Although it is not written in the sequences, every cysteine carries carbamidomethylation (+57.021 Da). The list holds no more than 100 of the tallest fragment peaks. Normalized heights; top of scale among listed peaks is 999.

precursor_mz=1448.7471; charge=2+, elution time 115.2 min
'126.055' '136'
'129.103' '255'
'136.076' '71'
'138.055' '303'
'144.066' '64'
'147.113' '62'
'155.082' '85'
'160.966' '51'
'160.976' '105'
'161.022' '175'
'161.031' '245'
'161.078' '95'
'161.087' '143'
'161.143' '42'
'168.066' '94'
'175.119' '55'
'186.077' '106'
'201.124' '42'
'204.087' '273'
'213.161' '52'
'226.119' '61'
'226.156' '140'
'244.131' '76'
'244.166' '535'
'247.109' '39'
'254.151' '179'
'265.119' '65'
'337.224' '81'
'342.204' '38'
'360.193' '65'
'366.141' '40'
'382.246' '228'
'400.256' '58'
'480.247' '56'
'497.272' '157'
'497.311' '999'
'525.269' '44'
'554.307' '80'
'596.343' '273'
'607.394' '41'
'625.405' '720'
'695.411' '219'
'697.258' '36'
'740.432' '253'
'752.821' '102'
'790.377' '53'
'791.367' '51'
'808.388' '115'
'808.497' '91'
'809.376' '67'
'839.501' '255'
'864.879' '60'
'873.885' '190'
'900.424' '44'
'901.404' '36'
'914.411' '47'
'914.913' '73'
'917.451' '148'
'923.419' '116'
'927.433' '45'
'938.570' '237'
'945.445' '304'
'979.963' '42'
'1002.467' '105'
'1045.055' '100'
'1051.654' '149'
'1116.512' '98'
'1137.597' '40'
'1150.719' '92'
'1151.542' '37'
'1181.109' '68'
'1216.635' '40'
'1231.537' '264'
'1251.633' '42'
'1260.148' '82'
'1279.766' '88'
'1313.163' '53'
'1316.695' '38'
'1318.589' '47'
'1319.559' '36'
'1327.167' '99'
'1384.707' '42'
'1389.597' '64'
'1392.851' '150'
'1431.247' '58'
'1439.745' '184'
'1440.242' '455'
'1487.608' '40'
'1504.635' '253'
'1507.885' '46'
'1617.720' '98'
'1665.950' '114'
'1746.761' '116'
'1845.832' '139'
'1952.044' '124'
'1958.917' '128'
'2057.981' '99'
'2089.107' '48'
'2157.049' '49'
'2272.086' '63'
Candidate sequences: {"YTISASNAHGNDSADIEVIVVDKPGVPK": 0.99}
Precursor mass error: +6.3 ppm | Explained intensity: 73% | Cleavages seen: 23 of 27 | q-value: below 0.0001 | Residues whose order the peaks leave open: Y1-T2, N7-A8, S13-A14, G25-V26
Assignments:
  129.103 y1-H2O
  136.076 Imm-Y
  147.113 y1
  155.082 int PG
  201.124 int IS
  213.161 int VI
  226.156 y2-H2O
  244.131 int DK
  244.166 y2
  247.109 b2-H2O
  254.151 int PGV
  265.119 b2
  342.204 int IEV
  360.193 b3-H2O
  382.246 y4-H2O
  400.256 y4
  497.311 y5
  625.405 y6
  740.432 y7
  752.821 b15^2+
  790.377 b8-H2O
  791.367 b8-NH3
  808.388 b8
  839.501 y8
  864.879 b17-H2O^2+
  873.885 b17^2+
  914.411 b18-H2O^2+
  914.913 b18-NH3^2+
  917.451 a9
  923.419 b18^2+
  927.433 b9-H2O
  938.570 y9
  945.445 b9
  979.963 b19^2+
  1002.467 b10
  1045.055 y20^2+
  1051.654 y10
  1116.512 b11
  1137.597 y22^2+
  1150.719 y11
  1181.109 y23^2+
  1216.635 y24^2+
  1231.537 b12
  1251.633 y25-NH3^2+
  1260.148 y25^2+
  1279.766 y12
  1316.695 y26^2+
  1327.167 b26^2+
  1389.597 b14
  1392.851 y13
  1439.745 prec-H2O^2+
  1440.242 prec-NH3^2+
  1487.608 b15-NH3
  1504.635 b15
  1507.885 y14
  1617.720 b16
  1665.950 y16
  1746.761 b17
  1845.832 b18
  1952.044 y19
  1958.917 b19
  2057.981 b20
  2089.107 y20
  2157.049 b21
  2272.086 b22

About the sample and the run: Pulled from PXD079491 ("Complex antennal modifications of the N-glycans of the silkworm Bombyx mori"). The sample under study is from Bombyx mori. Recorded for this sample: extract: HILIC glycopeptide enrichment, trypsin in-solution digest. Protease for the digest: trypsin. Fragment spectra were generated by HCD and measured on Q Exactive HF.